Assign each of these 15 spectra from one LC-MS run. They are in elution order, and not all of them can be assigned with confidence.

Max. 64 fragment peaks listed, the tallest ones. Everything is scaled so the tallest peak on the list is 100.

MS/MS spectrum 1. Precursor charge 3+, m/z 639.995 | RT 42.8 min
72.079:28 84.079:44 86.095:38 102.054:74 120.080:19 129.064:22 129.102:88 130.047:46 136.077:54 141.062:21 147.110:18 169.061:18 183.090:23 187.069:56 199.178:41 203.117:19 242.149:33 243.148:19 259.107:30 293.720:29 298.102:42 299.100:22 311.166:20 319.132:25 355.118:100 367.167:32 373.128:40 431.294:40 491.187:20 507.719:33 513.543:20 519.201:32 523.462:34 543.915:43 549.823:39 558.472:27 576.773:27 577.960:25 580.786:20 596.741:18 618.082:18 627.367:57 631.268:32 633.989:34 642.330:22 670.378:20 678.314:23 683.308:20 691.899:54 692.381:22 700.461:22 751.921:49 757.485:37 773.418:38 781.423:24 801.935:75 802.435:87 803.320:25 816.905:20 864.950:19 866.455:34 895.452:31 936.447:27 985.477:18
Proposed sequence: EGEGYERPNEGAVVK(carb)LK
Match probability: 75%
Also possible: EGEGYERPNEGAVVKLK(carb), 10%; something unlisted, 15%
The site of the modification is ambiguous.
Explained peaks, taking the likeliest candidate: 147.110 -> y1, 431.294 -> y3, 700.461 -> y6, 757.485 -> y7, 627.367 -> y11^2, 691.899 -> y12^2, 773.418 -> y13^2, 801.935 -> y14^2, 866.455 -> y15^2, 187.069 -> b2, 373.128 -> b4, 129.102 -> y1-H2O, 169.061 -> b2-H2O, 298.102 -> b3-H2O, 355.118 -> b4-H2O, 803.320 -> b7-H2O, 507.719 -> b9-H2O^2, 102.054 -> a1, 633.989 -> p-H2O^3, 72.079 -> immonium V, 84.079 -> immonium K-NH3, 86.095 -> immonium L/I, 136.077 -> immonium Y, 802.435 -> y14^2+i

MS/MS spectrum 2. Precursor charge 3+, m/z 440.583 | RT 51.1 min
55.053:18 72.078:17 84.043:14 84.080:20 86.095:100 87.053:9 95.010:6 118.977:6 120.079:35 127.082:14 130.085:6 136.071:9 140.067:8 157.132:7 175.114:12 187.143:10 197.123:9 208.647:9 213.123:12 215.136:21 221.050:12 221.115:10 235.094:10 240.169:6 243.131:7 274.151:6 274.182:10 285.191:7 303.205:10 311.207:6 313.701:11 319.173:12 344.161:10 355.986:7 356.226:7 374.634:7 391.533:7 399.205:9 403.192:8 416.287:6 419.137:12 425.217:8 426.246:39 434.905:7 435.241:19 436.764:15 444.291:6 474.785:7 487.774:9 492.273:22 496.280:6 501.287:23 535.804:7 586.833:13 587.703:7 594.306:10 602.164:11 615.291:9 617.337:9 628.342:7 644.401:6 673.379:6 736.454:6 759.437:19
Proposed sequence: FK(carb)EIDEVIKR
Match probability: 90%
Explained peaks: 644.401 -> y5, 759.437 -> y6, 436.764 -> y7^2, 501.287 -> y8^2, 586.833 -> y9^2, 319.173 -> b2, 403.192 -> b6^2, 313.701 -> y5-H2O^2, 492.273 -> y8-H2O^2, 434.905 -> p-NH3^3, 72.078 -> immonium V, 84.080 -> immonium K-NH3, 86.095 -> immonium L/I, 120.079 -> immonium F

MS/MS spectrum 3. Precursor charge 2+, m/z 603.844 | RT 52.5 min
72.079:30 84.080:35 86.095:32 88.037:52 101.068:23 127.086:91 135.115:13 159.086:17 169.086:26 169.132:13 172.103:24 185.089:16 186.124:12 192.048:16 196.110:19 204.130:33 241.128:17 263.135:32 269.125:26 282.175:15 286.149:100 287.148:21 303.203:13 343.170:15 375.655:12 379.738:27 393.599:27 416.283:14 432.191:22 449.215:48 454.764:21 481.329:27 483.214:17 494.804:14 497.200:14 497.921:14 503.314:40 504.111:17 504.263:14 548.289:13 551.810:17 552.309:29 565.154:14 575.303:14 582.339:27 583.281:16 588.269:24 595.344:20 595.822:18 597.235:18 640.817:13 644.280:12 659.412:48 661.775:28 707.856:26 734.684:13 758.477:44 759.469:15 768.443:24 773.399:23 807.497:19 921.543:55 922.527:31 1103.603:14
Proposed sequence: NK(carb)YVGVSLVGK
Match probability: 90%
Explained peaks: 303.203 -> y3, 416.283 -> y4, 503.314 -> y5, 659.412 -> y7, 758.477 -> y8, 379.738 -> y8^2, 921.543 -> y9, 286.149 -> b2, 449.215 -> b3, 548.289 -> b4, 186.124 -> y2-H2O, 269.125 -> b2-NH3, 432.191 -> b3-NH3, 588.269 -> b5-NH3, 773.399 -> b7-H2O, 595.344 -> p-NH3^2, 72.079 -> immonium V, 84.080 -> immonium K-NH3, 86.095 -> immonium L/I

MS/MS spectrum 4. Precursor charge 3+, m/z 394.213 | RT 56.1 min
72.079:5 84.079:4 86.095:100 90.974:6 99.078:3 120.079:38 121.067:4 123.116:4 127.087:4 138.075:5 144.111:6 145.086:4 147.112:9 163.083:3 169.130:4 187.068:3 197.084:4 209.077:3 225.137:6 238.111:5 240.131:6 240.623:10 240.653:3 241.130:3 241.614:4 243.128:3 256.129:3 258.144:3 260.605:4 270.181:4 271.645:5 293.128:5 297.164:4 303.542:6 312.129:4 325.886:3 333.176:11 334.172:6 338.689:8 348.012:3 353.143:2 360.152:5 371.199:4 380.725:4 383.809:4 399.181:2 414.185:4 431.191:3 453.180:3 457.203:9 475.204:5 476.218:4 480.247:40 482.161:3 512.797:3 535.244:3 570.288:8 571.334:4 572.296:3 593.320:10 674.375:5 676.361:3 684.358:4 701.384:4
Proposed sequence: DSK(carb)TLLFGEK
Match probability: 55%
Also possible: (carb)-DSKTLLFGEK, 30%; something unlisted, 15%
The site of the modification is ambiguous.
Explained peaks, taking the likeliest candidate: 147.112 -> y1, 333.176 -> y3, 480.247 -> y4, 240.623 -> y4^2, 593.320 -> y5, 297.164 -> y5^2, 238.111 -> b4^2, 701.384 -> b6, 258.144 -> y2-H2O, 457.203 -> b4-H2O, 570.288 -> b5-H2O, 684.358 -> b6-NH3, 187.068 -> internal GE, 84.079 -> immonium K-NH3, 86.095 -> immonium L/I, 120.079 -> immonium F

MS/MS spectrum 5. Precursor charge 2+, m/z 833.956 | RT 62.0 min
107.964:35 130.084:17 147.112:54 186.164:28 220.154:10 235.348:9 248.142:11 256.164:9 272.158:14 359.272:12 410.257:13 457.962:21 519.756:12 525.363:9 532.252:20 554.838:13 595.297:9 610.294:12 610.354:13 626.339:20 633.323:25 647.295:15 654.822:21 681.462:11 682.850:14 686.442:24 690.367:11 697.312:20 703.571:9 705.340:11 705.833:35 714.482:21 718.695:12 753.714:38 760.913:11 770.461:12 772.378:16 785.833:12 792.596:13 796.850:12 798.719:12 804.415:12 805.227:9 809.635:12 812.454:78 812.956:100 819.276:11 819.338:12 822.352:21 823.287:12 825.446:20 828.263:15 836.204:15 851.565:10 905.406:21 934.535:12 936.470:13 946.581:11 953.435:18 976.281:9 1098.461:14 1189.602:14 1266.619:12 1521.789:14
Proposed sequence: no confident match

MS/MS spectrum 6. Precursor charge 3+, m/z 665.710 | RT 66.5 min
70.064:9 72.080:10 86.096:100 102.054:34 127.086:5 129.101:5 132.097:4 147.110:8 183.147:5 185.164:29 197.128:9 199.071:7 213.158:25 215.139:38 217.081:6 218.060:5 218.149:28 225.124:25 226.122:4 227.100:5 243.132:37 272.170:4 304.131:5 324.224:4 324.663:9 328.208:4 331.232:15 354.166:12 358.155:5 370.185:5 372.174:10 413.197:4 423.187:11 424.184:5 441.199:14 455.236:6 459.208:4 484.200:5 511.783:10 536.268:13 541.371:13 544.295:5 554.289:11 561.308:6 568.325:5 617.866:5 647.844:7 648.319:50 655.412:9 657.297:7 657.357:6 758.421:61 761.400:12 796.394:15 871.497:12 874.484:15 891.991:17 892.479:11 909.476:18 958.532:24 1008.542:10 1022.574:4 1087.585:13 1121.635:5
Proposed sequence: no confident match

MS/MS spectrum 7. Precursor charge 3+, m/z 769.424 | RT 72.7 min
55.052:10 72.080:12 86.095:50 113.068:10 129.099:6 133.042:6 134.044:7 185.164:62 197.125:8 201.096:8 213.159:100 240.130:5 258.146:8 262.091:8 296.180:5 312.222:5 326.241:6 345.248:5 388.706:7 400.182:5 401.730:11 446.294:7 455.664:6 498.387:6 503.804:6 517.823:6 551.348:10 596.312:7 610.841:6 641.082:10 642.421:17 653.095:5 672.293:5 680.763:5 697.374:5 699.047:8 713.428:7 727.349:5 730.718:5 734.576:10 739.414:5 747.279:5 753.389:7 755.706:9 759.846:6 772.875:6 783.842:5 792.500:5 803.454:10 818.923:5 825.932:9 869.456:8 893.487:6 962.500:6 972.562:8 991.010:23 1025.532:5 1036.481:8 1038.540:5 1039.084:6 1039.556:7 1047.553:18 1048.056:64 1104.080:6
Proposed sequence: VILGSVSNHVVNN(deam)GLC(cam)PVTVVK
Match probability: 55%
Also possible: VILGSVSNHVVN(deam)NGLC(cam)PVTVVK, 20%; VILGSVSN(deam)HVVNNGLC(cam)PVTVVK, 15%
The site of the modification is ambiguous.
Explained peaks, taking the likeliest candidate: 345.248 -> y3, 446.294 -> y4, 642.421 -> y6, 401.730 -> y7^2, 972.562 -> y9, 825.932 -> y15^2, 869.456 -> y16^2, 962.500 -> y18^2, 991.010 -> y19^2, 1047.553 -> y20^2, 1104.080 -> y21^2, 213.159 -> b2, 326.241 -> b3, 1038.540 -> y20-H2O^2, 551.348 -> b6-H2O, 185.164 -> a2, 258.146 -> internal LGS, 400.182 -> internal NN(deam)GL, 72.080 -> immonium V, 86.095 -> immonium L/I, 133.042 -> immonium C(cam)

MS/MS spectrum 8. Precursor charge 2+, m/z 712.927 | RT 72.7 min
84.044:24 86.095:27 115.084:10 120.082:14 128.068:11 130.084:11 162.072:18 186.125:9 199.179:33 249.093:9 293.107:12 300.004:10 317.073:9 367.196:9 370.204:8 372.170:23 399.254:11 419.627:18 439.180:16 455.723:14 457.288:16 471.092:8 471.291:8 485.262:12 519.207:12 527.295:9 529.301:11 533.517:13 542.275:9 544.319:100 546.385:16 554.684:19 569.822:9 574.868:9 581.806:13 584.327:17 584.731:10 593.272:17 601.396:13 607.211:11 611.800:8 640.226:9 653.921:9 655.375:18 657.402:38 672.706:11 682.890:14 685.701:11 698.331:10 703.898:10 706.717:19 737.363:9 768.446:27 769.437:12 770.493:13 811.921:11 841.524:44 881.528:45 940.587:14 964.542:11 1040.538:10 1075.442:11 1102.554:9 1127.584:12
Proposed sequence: ILEEVALIPTK(carb)R
Match probability: 40%
Also possible: something unlisted, 60%
Explained peaks: 544.319 -> y4, 657.402 -> y5, 770.493 -> y6, 841.524 -> y7, 940.587 -> y8, 485.262 -> b4, 584.327 -> b5, 655.375 -> b6, 768.446 -> b7, 881.528 -> b8, 527.295 -> y4-NH3, 199.179 -> a2, 84.044 -> immonium E-H2O, 86.095 -> immonium L/I

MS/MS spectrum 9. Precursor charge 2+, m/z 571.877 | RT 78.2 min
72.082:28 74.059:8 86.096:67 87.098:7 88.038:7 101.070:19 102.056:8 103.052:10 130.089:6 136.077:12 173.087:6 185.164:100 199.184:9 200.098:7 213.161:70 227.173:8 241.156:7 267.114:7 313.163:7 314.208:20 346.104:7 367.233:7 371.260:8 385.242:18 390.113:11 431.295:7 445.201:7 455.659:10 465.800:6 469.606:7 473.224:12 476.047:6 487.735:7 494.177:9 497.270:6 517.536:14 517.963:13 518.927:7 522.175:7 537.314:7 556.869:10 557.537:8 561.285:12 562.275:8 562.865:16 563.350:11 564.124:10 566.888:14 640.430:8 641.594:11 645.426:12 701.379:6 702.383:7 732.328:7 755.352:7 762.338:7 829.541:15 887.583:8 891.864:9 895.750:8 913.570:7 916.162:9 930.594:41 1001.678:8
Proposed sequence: VITALTLLK(carb)K
Match probability: 50%
Also possible: VITALTLLKK(carb), 40%
The site of the modification is ambiguous.
Explained peaks, taking the likeliest candidate: 431.295 -> y3, 645.426 -> y5, 829.541 -> y7, 930.594 -> y8, 465.800 -> y8^2, 213.161 -> b2, 314.208 -> b3, 385.242 -> b4, 913.570 -> y8-NH3, 367.233 -> b4-H2O, 185.164 -> a2, 562.865 -> p-H2O^2, 227.173 -> internal LL, 72.082 -> immonium V, 74.059 -> immonium T, 86.096 -> immonium L/I

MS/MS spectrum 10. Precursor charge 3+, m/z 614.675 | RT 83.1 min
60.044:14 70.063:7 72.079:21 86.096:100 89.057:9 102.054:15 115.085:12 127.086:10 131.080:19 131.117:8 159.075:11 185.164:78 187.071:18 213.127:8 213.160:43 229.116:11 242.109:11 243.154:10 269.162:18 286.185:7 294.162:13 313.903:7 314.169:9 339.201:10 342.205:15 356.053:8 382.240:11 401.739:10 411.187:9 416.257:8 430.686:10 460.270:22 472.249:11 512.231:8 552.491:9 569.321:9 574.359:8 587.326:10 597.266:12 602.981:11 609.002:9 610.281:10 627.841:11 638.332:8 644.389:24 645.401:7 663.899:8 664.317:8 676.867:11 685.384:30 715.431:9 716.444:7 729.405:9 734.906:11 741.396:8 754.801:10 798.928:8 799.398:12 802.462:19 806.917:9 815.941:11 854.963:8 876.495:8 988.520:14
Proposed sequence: IVEMPK(carb)LGESAAIEALK
Match probability: 45%
Also possible: LVEMPK(carb)LGESAAIEAIK, 45%
The sequence fits with Ile and with Leu.
Explained peaks, taking the likeliest candidate: 460.270 -> y4, 644.389 -> y6, 715.431 -> y7, 802.462 -> y8, 401.739 -> y8^2, 988.520 -> y10, 685.384 -> y13^2, 213.160 -> b2, 342.205 -> b3, 741.396 -> b6, 627.841 -> y12-H2O^2, 676.867 -> y13-NH3^2, 806.917 -> y15-NH3^2, 185.164 -> a2, 609.002 -> p-NH3^3, 131.080 -> internal SA-CO, 159.075 -> internal SA, 187.071 -> internal GE, 229.116 -> internal VE, 314.169 -> internal AIE, 382.240 -> internal PK(carb)L, 60.044 -> immonium S, 70.063 -> immonium P, 72.079 -> immonium V, 86.096 -> immonium L/I, 102.054 -> immonium E

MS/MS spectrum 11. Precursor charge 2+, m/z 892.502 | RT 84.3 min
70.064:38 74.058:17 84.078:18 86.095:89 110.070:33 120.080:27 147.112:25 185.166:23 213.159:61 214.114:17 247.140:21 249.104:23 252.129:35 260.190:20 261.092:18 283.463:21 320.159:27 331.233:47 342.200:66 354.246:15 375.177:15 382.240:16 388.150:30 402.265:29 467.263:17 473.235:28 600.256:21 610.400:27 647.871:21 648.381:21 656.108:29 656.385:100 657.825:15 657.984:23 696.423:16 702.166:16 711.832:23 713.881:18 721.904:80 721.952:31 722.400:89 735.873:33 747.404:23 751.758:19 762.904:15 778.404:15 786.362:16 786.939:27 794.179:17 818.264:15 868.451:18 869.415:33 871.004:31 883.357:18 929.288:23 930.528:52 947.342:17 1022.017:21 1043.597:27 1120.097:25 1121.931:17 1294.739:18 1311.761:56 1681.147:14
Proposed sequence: LVEMPK(carb)LGESAAIAAIK
Match probability: 45%
Also possible: IVEMPK(carb)LGESAAIAALK, 45%
The sequence fits with Ile and with Leu.
Explained peaks, taking the likeliest candidate: 147.112 -> y1, 331.233 -> y3, 402.265 -> y4, 930.528 -> y10, 1043.597 -> y11, 1311.761 -> y13, 656.385 -> y13^2, 721.904 -> y14^2, 213.159 -> b2, 342.200 -> b3, 473.235 -> b4, 762.904 -> b15^2, 1294.739 -> y13-NH3, 647.871 -> y13-NH3^2, 185.166 -> a2, 70.064 -> immonium P, 86.095 -> immonium L/I, 722.400 -> y14^2+i

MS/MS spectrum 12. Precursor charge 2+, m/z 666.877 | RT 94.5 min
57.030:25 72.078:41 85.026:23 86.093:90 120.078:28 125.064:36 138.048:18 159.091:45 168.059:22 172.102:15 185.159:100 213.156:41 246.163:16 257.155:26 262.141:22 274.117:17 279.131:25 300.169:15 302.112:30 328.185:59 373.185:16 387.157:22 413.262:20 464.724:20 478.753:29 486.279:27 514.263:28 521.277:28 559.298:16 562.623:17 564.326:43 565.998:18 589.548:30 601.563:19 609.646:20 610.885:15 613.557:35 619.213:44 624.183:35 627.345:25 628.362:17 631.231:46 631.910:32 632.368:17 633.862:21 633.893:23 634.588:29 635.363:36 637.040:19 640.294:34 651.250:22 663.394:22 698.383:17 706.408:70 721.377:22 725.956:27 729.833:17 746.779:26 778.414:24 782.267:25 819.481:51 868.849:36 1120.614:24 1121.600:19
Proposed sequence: IVDWLAAAFK(carb)R
Match probability: 90%
Explained peaks: 564.326 -> y4, 635.363 -> y5, 706.408 -> y6, 819.481 -> y7, 213.156 -> b2, 328.185 -> b3, 514.263 -> b4, 627.345 -> b5, 698.383 -> b6, 72.078 -> immonium V, 86.093 -> immonium L/I, 120.078 -> immonium F, 159.091 -> immonium W

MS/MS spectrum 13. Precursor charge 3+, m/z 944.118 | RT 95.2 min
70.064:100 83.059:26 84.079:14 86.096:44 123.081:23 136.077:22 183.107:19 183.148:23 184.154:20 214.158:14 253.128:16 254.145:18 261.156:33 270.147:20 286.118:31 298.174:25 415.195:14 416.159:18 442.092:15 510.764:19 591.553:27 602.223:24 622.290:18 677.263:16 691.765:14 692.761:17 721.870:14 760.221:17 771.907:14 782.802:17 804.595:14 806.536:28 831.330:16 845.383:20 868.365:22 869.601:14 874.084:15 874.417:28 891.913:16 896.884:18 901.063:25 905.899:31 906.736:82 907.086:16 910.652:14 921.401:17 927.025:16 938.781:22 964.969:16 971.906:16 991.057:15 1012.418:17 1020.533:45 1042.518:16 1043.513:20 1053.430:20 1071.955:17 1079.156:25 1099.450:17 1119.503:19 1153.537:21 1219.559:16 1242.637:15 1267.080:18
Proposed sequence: no reliable match

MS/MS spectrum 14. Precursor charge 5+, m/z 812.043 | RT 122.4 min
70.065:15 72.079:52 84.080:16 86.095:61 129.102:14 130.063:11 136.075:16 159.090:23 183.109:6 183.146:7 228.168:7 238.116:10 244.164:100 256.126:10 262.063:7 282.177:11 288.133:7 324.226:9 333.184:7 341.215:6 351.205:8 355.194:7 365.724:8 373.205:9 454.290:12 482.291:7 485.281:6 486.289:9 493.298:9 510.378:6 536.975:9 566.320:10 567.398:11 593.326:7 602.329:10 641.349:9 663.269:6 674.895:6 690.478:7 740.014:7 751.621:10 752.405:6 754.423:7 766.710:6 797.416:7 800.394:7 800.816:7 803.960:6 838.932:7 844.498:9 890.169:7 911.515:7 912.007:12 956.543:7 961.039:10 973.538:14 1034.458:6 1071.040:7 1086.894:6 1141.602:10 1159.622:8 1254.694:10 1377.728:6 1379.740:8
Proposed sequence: K(carb)VPVLVHHDKPLAESQVILEYIDETWENYPILPK
Match probability: 20%
Also possible: KVPVLVHHDK(carb)PLAESQVILEYIDETWENYPILPK, 10%; something unlisted, 70%
The site of the modification is ambiguous.
Explained peaks, taking the likeliest candidate: 244.164 -> y2, 567.398 -> y5, 365.724 -> y6^2, 844.498 -> y7, 973.538 -> y8, 1159.622 -> y9, 493.298 -> b13^3, 803.960 -> b14^2, 911.515 -> b16^2, 961.039 -> b17^2, 129.102 -> y1-H2O, 1141.602 -> y9-H2O, 800.394 -> y13-H2O^2, 351.205 -> b3-NH3, 282.177 -> b5-NH3^2, 288.133 -> internal TW, 70.065 -> immonium P, 72.079 -> immonium V, 86.095 -> immonium L/I, 136.075 -> immonium Y, 159.090 -> immonium W

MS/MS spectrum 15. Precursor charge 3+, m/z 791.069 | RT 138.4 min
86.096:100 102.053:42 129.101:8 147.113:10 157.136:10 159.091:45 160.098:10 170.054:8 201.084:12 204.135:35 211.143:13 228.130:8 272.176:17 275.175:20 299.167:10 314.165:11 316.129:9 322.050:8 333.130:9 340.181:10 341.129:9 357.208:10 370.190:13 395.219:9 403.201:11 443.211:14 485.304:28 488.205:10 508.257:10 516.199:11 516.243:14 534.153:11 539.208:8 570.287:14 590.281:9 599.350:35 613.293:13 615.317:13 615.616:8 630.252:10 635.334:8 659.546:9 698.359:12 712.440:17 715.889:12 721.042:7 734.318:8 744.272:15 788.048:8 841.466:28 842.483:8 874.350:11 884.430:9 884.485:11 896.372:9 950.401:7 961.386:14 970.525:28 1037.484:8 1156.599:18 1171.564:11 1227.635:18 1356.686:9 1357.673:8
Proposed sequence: no confident match

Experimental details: The sample analysed here came from Morus alba. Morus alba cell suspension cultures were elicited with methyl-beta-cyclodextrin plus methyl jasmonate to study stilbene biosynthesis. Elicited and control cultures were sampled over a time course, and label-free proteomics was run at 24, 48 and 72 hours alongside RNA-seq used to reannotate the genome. The sample: material: suspension culture cells; extract: total protein, phenol extraction, tryptic digest. Enzyme: trypsin. The measurements used 6550 iFunnel Q-TOF LC/MS as the mass spectrometer and CID for fragmentation.